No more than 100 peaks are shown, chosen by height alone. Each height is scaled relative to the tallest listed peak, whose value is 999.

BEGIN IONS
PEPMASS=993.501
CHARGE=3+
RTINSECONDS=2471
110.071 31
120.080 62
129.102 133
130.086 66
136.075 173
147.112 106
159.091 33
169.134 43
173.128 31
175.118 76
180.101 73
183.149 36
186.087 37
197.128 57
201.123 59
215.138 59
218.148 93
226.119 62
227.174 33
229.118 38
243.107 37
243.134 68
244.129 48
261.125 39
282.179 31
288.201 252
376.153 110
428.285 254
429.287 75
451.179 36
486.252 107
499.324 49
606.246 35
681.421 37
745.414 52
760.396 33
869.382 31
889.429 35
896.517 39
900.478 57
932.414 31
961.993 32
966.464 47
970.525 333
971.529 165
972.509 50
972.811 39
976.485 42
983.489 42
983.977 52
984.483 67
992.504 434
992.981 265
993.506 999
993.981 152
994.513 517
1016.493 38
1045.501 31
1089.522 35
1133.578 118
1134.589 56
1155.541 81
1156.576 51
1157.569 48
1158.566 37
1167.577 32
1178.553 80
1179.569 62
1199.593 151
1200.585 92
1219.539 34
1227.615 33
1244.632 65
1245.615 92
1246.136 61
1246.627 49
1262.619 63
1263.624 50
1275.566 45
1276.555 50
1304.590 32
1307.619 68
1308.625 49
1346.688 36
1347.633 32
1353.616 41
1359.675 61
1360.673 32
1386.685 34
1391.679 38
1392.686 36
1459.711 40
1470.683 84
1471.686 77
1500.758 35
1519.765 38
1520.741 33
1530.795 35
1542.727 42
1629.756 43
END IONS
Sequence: LM[+15.9949]DLSINKNWIDKEEYPQSAAIDLR
Est. probability: 0.99
PTMs: oxidation on M2; Matched intensity: 25%; Precursor neutral mass: 2977.481 Da; Stretches of unproven order: L1-M2, S5-D12, P17-Q18, S19-D23
Identified fragments:
immonium Y 136.075
immonium W 159.091
y1 175.118
b2-CH4SO 197.128
b2 261.125
y2 288.201
b3 376.153
internal IDKE 486.252
y7 745.414
y13²⁺ 760.396
y9 970.525
y9 13C 971.529
y10 1133.578
y10 13C 1134.589
y11-H2O 1244.632
y21²⁺ 1245.615
y11 1262.619
y11 13C 1263.624
y23²⁺ 1359.675
y12 1391.679
y12 13C 1392.686
b12 1459.711
y13 1519.765

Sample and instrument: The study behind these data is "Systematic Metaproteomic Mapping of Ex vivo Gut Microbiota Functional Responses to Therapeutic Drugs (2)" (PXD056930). Sample details: organism: human gut metagenome; material: feces (ex vivo cultured gut microbiota). Proteins were subjected to digestion with trypsin. Acquired on Orbitrap Exploris 480 with HCD.